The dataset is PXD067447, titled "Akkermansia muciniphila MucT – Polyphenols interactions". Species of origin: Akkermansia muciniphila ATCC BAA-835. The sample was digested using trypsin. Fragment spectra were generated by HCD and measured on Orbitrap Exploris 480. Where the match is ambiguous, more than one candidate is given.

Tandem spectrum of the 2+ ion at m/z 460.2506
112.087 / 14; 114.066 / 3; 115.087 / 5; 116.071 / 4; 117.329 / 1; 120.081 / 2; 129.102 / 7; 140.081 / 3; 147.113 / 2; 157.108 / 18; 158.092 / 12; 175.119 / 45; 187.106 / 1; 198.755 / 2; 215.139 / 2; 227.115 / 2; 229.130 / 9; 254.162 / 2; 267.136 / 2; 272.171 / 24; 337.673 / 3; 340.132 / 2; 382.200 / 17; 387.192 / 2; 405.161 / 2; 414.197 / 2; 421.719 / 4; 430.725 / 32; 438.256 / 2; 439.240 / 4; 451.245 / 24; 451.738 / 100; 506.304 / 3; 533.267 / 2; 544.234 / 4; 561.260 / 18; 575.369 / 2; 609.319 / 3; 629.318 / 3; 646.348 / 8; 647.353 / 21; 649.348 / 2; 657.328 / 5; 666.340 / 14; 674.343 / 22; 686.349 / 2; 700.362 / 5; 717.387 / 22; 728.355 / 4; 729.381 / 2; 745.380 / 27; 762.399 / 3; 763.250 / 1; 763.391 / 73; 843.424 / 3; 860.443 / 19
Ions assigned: y1 175.119, y4 506.304, y5 609.319, y6 666.340, y7 763.391, y7²⁺ 382.200, b2 254.162, b4 414.197, b5 561.260, b6 674.343, b6²⁺ 337.673, b7 745.380, y1-H2O 157.108, y1-NH3 158.092, y2-NH3 229.130, b5-NH3 544.234, b7-NH3 728.355, a5 533.267, a6 646.348, a7 717.387, parent-H2O²⁺ 451.245, parent-NH3²⁺ 451.738, internal-PGCF 405.161, imm R-NH3 112.087, imm F 120.081
First choice: RPGCFLAR, 99%
Modified residues: none; Monoisotopic mass: 918.4858 Da; Mass error: +0.9 ppm; Explained intensity: 72%; Taxon: Akkermansia muciniphila; Neutral mass: 918.487 Da; Order taken from the database: none